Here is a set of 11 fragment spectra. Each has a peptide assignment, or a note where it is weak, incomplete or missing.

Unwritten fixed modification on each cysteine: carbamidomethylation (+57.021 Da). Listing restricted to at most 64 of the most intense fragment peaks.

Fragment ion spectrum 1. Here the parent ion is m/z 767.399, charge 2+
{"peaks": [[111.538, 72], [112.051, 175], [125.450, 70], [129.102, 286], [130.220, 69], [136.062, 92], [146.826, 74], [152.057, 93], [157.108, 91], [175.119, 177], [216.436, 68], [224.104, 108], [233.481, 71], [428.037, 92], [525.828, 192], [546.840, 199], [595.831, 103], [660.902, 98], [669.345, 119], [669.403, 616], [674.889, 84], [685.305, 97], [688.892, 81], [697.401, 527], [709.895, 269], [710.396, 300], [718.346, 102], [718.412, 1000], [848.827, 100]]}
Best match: no reliable match

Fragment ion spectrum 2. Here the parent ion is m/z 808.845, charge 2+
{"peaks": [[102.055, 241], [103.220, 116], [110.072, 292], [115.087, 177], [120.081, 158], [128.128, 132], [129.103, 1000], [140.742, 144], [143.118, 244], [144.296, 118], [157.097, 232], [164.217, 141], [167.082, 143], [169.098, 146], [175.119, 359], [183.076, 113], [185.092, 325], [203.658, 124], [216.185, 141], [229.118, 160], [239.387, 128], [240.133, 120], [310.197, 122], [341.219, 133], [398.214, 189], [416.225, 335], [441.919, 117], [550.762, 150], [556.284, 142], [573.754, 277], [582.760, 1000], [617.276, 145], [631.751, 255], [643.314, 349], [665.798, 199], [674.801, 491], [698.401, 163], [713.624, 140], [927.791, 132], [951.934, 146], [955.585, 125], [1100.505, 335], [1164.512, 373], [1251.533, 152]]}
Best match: GLPSPYNM[+15.9949]SS[+79.9663]APGSR (75%) / GLPSPYNM[+15.9949]SSAPGS[+79.9663]R (15%) / GLPSPYNM[+15.9949]S[+79.9663]SAPGSR (10%)
The site of the modification is ambiguous.
Organism: Homo sapiens
Peaks accounted for under the best match: a2 = 143.118, y1 = 175.119, y4-H2O = 398.214, y4 = 416.225, y6-H3PO4 = 556.284, y11-H3PO4 2+ = 582.760, y11 2+ = 631.751, y7-H3PO4 = 643.314, y13-H3PO4 2+ = 674.801, y11-H3PO4 = 1164.512, y12-H3PO4 = 1251.533

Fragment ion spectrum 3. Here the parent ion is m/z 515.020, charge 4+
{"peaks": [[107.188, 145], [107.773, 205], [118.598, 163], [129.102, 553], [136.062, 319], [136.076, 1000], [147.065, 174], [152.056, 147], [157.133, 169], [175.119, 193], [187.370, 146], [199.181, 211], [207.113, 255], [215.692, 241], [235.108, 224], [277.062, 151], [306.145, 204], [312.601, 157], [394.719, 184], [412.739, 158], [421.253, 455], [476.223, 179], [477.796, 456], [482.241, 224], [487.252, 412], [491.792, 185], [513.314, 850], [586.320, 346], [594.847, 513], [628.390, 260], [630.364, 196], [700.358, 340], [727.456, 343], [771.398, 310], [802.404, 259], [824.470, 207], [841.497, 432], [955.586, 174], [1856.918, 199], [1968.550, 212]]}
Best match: KVDGSVNAYAINVS[+79.9663]QKRK (99%)
Formula: C85H146N27O30P; Intensity explained: 62%; Organism: Homo sapiens
Peaks accounted for: y1-H2O = 129.102, immonium Y = 136.076, internal AY-CO = 207.113, internal AY = 235.108, internal AYA = 306.145, y7-H3PO4 2+ = 421.253, y8-H3PO4 2+ = 477.796, b5 = 487.252, y9-H3PO4 2+ = 513.314, b6 = 586.320, y10-H3PO4 2+ = 594.847, y5-H3PO4 = 628.390, y11-H3PO4 2+ = 630.364, b7 = 700.358, y6-H3PO4 = 727.456, b8 = 771.398, y7-H3PO4 = 841.497

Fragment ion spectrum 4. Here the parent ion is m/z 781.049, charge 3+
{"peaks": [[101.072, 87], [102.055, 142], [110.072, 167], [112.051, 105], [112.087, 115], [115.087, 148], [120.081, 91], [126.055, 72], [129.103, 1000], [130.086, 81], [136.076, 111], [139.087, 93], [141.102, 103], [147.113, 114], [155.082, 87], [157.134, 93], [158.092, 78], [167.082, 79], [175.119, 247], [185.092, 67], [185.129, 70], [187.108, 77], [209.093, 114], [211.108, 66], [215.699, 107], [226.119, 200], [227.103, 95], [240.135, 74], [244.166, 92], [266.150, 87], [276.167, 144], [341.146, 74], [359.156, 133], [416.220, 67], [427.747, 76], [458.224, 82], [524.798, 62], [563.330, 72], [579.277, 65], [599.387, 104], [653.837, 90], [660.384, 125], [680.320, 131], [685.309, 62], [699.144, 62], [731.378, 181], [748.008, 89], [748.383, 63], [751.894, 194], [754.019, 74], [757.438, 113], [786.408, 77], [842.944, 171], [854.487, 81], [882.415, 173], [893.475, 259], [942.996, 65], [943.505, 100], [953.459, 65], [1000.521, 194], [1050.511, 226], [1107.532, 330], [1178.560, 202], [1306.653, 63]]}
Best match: DKDVTLS[+79.9663]PVKAGPATTTSSETR (98%)
Formula: C94H162N27O40P; Intensity explained: 48%; Organism: Homo sapiens
Peaks accounted for: immonium E = 102.055, immonium R-NH3 = 112.087, internal GP = 155.082, y1-NH3 = 158.092, y1 = 175.119, b2-H2O = 226.119, b2-NH3 = 227.103, y2 = 276.167, b3-H2O = 341.146, b3 = 359.156, b4 = 458.224, y5 = 579.277, y13 2+ = 653.837, y6 = 680.320, precursor-H3PO4 3+ = 748.383, y15 2+ = 751.894, y16-H3PO4 2+ = 786.408, y17-H3PO4 2+ = 842.944, y8 = 882.415, y18-H3PO4 2+ = 893.475, y19-H3PO4 2+ = 942.996, y19-H3PO4 2+ 13C = 943.505, y9 = 953.459, y20-H3PO4 2+ = 1000.521, y10 = 1050.511, y11 = 1107.532, y12 = 1178.560, y13 = 1306.653

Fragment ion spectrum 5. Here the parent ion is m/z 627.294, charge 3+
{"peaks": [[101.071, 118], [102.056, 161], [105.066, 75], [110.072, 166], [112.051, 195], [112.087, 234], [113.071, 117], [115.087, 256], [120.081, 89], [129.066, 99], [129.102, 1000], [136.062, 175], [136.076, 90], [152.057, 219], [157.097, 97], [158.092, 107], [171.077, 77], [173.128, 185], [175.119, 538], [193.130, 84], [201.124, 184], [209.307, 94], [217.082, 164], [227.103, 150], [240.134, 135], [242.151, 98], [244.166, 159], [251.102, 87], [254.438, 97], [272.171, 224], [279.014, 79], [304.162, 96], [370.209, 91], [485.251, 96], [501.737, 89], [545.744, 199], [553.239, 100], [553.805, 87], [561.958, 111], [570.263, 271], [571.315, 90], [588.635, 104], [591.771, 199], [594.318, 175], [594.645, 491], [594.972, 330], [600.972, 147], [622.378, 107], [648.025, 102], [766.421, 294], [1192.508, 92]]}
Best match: no peptide assigned

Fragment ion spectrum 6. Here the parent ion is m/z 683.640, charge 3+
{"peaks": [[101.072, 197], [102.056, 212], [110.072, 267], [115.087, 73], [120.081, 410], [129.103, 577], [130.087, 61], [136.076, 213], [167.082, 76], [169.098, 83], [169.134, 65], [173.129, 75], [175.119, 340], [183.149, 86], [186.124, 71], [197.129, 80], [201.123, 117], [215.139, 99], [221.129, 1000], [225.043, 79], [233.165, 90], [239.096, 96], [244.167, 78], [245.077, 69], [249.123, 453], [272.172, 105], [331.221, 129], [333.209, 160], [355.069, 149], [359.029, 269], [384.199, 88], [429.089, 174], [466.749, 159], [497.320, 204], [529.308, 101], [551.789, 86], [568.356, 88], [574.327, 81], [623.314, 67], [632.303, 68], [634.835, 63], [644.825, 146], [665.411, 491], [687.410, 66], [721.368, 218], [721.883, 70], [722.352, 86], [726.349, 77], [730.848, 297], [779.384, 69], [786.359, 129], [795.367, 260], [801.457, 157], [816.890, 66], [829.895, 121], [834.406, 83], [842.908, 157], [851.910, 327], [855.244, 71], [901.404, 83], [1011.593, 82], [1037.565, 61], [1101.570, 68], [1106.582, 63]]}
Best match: TFLEGDWTS[+79.9663]PSKSSDRR (70%) / TFLEGDWT[+79.9663]SPSKSSDRR (20%)
The site of the modification is ambiguous.
Organism: Homo sapiens
Peaks accounted for under the best match: immonium E = 102.056, immonium F = 120.081, y1 = 175.119, a2 = 221.129, b2 = 249.123, y2 = 331.221, y8 2+ = 466.749, y10-H3PO4 2+ = 551.789, y11-H3PO4 2+ = 644.825, y13-H3PO4 2+ = 730.848, y14-H3PO4 2+ = 795.367, y15-H3PO4 2+ = 851.910

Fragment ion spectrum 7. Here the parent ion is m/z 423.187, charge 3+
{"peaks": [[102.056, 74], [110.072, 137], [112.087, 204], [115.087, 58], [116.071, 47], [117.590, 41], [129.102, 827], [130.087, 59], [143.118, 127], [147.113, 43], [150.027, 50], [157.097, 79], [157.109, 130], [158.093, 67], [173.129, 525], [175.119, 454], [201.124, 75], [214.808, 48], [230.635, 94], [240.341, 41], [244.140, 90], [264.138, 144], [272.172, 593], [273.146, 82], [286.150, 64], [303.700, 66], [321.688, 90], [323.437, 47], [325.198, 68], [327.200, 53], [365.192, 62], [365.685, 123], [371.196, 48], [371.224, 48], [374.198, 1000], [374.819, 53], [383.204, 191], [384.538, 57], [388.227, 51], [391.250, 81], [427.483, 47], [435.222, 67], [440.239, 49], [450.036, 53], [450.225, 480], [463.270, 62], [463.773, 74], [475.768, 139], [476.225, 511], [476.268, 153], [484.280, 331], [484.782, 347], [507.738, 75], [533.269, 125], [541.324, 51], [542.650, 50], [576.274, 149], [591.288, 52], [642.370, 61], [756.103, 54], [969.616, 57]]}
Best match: unassigned

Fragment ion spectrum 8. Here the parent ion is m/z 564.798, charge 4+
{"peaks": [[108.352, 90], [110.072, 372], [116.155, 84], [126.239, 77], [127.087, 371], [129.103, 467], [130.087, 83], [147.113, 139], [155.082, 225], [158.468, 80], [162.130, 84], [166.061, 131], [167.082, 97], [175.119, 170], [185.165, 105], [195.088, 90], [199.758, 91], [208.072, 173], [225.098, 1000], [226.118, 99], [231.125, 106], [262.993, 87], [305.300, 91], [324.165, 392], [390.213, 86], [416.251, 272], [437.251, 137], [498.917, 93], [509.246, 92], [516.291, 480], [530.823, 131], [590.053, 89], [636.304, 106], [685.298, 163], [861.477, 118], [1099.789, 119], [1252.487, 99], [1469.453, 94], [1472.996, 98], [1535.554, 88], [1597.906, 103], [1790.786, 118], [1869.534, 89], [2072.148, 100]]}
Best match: unknown

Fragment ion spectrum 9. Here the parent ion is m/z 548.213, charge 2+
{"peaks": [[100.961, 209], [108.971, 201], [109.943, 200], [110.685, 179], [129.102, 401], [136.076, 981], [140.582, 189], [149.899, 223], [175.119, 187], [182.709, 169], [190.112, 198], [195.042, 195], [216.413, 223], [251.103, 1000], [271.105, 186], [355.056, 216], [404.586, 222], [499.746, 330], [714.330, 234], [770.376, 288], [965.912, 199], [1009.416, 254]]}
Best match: no reliable match

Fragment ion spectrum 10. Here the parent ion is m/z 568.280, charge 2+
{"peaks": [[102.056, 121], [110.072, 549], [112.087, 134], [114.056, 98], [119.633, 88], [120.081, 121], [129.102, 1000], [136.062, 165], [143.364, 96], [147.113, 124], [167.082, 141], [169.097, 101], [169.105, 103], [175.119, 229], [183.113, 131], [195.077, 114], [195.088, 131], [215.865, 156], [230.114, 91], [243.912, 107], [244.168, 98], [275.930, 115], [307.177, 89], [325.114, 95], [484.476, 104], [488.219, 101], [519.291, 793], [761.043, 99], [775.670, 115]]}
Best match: not identified

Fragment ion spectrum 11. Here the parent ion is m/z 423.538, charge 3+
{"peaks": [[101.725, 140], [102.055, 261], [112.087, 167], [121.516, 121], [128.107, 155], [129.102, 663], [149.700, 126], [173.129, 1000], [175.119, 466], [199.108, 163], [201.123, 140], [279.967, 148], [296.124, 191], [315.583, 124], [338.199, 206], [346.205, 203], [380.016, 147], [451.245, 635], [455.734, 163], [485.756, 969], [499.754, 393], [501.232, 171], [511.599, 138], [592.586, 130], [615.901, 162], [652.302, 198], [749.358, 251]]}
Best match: unassigned

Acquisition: In terms of species, the sample is from Homo sapiens. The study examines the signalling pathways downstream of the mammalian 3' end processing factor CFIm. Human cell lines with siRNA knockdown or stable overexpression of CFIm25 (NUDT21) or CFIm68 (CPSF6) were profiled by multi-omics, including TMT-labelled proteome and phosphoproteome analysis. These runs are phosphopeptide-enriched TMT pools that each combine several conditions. The measurements were made on Q Exactive HF.